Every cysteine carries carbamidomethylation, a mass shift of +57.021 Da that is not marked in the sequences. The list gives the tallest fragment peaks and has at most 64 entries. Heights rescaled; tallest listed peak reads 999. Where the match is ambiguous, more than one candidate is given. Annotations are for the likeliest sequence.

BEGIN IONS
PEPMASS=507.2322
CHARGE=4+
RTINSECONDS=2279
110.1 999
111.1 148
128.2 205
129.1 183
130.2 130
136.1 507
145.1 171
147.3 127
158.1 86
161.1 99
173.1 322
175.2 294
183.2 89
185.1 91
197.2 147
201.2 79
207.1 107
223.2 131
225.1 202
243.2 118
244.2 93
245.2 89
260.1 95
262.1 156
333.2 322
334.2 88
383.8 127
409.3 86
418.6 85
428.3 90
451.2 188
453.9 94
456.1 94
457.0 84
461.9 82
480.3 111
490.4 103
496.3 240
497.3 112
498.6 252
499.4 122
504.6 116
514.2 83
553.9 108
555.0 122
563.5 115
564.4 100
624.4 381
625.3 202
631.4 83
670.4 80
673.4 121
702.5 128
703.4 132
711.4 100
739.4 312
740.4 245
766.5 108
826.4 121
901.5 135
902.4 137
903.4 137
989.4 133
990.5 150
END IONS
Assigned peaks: 175.2 y1 +R, 262.1 y2 +S, 333.2 y3 +A, 624.4 y6 +GAY, 739.4 y7 +N[+0.9840], 902.4 y8 +Y, 989.4 y9 +S, 201.2 b2 +VT, 158.1 y1-NH3, 173.1 a2, 670.4 a7, 496.3 y4 or b5, 110.1 immonium H, 136.1 immonium Y, 625.3 y6 isotope
Top candidate: VTASHTTAMHSYN[+0.9840]GAYASR
How sure: 90%
Modified residues: deamidation on N13; Share of listed intensity explained: 41%

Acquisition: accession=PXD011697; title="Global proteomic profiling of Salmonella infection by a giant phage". The sample: organism: Salmonella enterica serovar Typhimurium; material: cells; medium: M9CA medium with glucose. Protease: trypsin. Source instrument: Orbitrap Fusion Lumos. Fragment m/z values are accurate only to about 0.5.